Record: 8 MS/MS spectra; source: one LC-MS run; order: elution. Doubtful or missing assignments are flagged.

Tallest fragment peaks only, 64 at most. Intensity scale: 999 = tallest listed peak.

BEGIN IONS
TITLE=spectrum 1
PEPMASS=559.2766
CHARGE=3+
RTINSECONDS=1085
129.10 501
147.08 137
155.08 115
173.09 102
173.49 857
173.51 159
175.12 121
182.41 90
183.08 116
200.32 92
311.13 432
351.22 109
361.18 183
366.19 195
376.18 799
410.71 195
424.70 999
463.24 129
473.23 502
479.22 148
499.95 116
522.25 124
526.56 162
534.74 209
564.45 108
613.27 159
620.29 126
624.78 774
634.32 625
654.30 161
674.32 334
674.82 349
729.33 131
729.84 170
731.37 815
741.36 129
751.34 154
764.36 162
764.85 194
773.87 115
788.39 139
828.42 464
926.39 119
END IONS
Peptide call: SGSHREPPPPPSSSTR
Assignment confidence: high
PTMs: none
Precursor error: +0.3 ppm
Protein match: Inositol polyphosphate 5-phosphatase OCRL (Ocrl, Q6NVF0)
Peaks accounted for: y1 (175.12) | y7^2 (366.19) | b7^2 (376.18) | b8^2 (424.70) | y9^2 (463.24) | b9^2 (473.23) | y6 (634.32) | b6 (654.30) | y7 (731.37) | b7 (751.34) | y8 (828.42)

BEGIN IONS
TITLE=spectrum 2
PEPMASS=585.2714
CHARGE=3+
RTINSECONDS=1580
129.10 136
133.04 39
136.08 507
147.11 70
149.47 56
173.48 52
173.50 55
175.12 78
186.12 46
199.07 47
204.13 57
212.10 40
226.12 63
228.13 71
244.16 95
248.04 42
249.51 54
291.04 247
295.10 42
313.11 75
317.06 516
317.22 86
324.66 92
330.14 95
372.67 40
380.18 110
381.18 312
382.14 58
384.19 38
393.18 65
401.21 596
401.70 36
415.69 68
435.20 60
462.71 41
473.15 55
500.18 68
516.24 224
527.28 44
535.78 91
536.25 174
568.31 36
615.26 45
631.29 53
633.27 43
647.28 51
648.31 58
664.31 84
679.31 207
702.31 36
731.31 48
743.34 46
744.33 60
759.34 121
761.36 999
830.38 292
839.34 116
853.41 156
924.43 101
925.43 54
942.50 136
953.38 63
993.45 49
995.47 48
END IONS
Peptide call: AGKVDC[Carbamidomethyl]QAYPQTC[Carbamidomethyl]QK
Assignment confidence: very high
PTMs: carbamidomethylation on C6 and carbamidomethylation on C13
Precursor error: +0.0 ppm
Protein match: DnaJ homolog subfamily C member 10 (Dnajc10, Q9DC23)
Peaks accounted for: y1-18 (129.10) | immonium C(cam) (133.04) | immonium Y (136.08) | y1 (147.11) | int GK (186.12) | int PQ (226.12) | y6-17^2 (372.67) | b7^2 (380.18) | y6^2 (381.18) | b8^2 (415.69) | y3 (435.20) | y7^2 (462.71) | y4 (536.25) | int PQTC[Carbamidomethyl]Q (615.26) | b6 (631.29) | y10-18^2 (633.27) | y5-17 (647.28) | y5 (664.31) | b13-18^2 (731.31) | y6-18 (743.34) | y6-17 (744.33) | b7 (759.34) | y6 (761.36) | b8 (830.38) | y7 (924.43) | b9 (993.45) | y8 (995.47)
Another precursor seems to contribute: ESNC[Carbamidomethyl]YDPER, charge 2, m/z 585.23; its peaks: y1 (175.12) | y3 (401.21) | y4 (516.24) | y5 (679.31) | y6 (839.34) | y7 (953.38)

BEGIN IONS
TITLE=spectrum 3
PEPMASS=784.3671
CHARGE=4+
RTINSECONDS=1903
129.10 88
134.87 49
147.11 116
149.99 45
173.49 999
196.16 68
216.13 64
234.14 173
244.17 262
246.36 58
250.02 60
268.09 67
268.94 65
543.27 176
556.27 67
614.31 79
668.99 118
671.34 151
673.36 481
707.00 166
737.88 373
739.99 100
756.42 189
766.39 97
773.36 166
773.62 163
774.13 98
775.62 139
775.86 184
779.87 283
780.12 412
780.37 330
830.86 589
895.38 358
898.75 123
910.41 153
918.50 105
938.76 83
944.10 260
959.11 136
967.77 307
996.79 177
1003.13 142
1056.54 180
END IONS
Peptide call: GLRDSPSSSEDREEDEPSSRPVTSQTASK
Assignment confidence: high
PTMs: none
Precursor error: -0.1 ppm
Protein match: Torsin-1A-interacting protein 1 (Tor1aip1, Q921T2)
Peaks accounted for: y1-18 (129.10) | y1 (147.11) | y2-18 (216.13) | y2 (234.14) | int PVTSQT (614.31) | y13^2 (673.36) | y19^3 (707.00) | y14^2 (737.88) | b14^2 (773.36) | precursor-18^4 (779.87) | precursor-17^4 (780.12) | precursor-17^4 13C (780.37) | b15^2 (830.86) | b16^2 (895.38) | b25^3 (910.41) | y9 (918.50) | b26^3 (944.10) | b27^3 (967.77) | b28^3 (996.79)

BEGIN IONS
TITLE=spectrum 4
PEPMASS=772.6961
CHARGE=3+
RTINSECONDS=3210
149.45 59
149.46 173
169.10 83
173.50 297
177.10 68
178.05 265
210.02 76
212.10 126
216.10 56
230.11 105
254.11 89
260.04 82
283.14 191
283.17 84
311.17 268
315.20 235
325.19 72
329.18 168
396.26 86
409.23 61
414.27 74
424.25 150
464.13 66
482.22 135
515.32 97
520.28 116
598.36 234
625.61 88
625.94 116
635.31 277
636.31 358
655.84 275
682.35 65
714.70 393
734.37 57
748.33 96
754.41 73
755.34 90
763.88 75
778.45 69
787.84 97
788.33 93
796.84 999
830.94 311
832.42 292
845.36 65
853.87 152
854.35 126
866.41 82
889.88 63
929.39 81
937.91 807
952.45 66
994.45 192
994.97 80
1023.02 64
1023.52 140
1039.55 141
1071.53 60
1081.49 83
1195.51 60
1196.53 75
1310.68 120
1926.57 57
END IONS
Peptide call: GATVLPANPPGSAGSGKDQC[Carbamidomethyl]C[Carbamidomethyl]SGK
Assignment confidence: high
PTMs: carbamidomethylation on C20 and carbamidomethylation on C21
Precursor error: +1.3 ppm
Protein match: Oxysterol-binding protein 1 (Osbp, Q3B7Z2)
Peaks accounted for: b3-18 (212.10) | int GSA (216.10) | b3 (230.11) | int PAN (283.14) | b4-18 (311.17) | b4 (329.18) | b5-18 (424.25) | y15^2 (748.33) | y16-18^2 (787.84) | y16-17^2 (788.33) | y16^2 (796.84) | y17-17^2 (845.36) | y17^2 (853.87) | y19-17^2 (929.39) | y19^2 (937.91) | y20^2 (994.45)

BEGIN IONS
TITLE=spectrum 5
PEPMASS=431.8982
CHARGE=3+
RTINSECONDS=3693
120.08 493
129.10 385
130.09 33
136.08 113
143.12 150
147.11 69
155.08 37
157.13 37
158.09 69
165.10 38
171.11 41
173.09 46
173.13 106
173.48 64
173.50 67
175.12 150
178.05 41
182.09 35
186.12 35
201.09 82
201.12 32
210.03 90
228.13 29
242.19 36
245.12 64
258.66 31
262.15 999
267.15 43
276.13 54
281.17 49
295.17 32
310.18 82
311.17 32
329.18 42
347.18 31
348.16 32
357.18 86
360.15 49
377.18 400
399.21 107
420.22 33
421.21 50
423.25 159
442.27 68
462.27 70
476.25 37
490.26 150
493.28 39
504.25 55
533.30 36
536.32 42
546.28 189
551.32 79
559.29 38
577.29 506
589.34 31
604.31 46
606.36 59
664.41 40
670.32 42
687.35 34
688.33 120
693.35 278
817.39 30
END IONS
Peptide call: IKAEFQSLDSR
Assignment confidence: very high
PTMs: none
Precursor error: +0.2 ppm
Peaks accounted for: immonium F (120.08) | y1-17 (158.09) | int AE-28 (173.09) | int SL-28 (173.13) | y1 (175.12) | int AE (201.09) | int SL (201.12) | b2 (242.19) | y2-17 (245.12) | y2 (262.15) | int FQ (276.13) | b5^2 (295.17) | int KAE-18 (311.17) | int KAE (329.18) | int AEF (348.16) | y3-17 (360.15) | y3 (377.18) | b4 (442.27) | int KAEF (476.25) | y4 (490.26) | y5-18 (559.29) | y5 (577.29) | b5 (589.34) | y6-18 (687.35) | y6-17 (688.33)

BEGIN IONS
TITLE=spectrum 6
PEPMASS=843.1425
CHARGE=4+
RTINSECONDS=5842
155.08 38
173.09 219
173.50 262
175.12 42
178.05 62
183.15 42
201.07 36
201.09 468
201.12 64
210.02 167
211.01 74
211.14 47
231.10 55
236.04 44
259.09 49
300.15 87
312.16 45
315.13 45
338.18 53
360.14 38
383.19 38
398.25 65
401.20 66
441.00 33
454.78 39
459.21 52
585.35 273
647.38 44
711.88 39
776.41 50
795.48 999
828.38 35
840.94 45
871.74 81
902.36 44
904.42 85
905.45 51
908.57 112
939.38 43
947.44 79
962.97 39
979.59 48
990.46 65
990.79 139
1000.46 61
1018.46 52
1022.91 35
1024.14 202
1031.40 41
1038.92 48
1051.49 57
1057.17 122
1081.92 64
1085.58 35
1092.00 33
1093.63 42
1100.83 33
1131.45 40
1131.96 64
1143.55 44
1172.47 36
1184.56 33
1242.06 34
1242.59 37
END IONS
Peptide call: AEVTEEVEDGKEEDEEEEAENALPIPANKR
Assignment confidence: very high
PTMs: none
Precursor error: +0.9 ppm
Protein match: STE20-like serine/threonine-protein kinase (Slk, O54988)
Peaks accounted for: a2 (173.09) | y1 (175.12) | int LP-28 (183.15) | b2 (201.09) | int VT (201.12) | int LP (211.14) | int TE (231.10) | int EE (259.09) | b3 (300.15) | int AEN (315.13) | int TEE (360.14) | b4-18 (383.19) | y7^2 (398.25) | b4 (401.20) | y8^2 (454.78) | int EVTE (459.21) | y5 (585.35) | y12^2 (647.38) | y13^2 (711.88) | y14^2 (776.41) | y7 (795.48) | y22^3 (828.38) | y15^2 (840.94) | y24^3 (904.42) | y16^2 (905.45) | y8 (908.57) | y25^3 (947.44) | y17^2 (962.97) | y9 (979.59) | y26^3 (990.46) | y26^3 13C (990.79) | y27^3 (1024.14) | b18^2 (1038.92) | y28^3 (1057.17) | y19^2 (1092.00) | y10 (1093.63) | y21^2 (1184.56) | y22^2 (1242.06)

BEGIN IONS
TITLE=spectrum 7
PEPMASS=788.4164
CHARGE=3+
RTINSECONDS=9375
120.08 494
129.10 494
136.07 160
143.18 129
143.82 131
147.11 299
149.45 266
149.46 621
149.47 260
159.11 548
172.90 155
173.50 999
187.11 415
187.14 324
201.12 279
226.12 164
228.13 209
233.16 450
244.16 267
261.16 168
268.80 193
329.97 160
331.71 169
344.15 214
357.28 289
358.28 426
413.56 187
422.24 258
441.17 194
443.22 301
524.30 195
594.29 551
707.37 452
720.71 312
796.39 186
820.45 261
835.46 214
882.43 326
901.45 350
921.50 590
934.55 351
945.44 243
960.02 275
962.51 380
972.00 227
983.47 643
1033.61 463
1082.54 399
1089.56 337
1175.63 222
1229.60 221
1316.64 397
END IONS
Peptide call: SVEEGKIDDILDKTILGDFQK
Assignment confidence: high
PTMs: none
Precursor error: +0.3 ppm
Protein match: Synapse-associated protein 1 (Syap1, Q9D5V6)
Peaks accounted for: immonium F (120.08) | y1-18 (129.10) | y1 (147.11) | a2 (159.11) | b2 (187.11) | int IDD (344.15) | y3 (422.24) | y5 (594.29) | y6 (707.37) | y7 (820.45) | y8 (921.50) | y17^2 (960.02) | b18-18^2 (962.51)

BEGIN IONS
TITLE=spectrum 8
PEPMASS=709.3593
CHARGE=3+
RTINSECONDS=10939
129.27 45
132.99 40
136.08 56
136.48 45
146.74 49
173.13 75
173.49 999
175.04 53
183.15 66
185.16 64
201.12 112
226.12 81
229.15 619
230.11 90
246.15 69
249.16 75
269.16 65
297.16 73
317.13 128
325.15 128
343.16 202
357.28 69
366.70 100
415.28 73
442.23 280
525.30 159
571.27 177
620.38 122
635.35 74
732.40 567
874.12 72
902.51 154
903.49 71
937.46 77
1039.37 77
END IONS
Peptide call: YLFMGASEPDLGLPLFEAR
Assignment confidence: low
Peaks accounted for: immonium Y (136.08) | y2 (246.15) | a2 (249.16) | y6^2 (366.70) | y5 (635.35) | y6 (732.40) | y8 (902.51)

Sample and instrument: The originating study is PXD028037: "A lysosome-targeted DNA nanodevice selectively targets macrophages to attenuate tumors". Material from Mus musculus was analysed. The sample was digested using trypsin. Mass spectrometer: Orbitrap Fusion Lumos. Fragmentation method: HCD.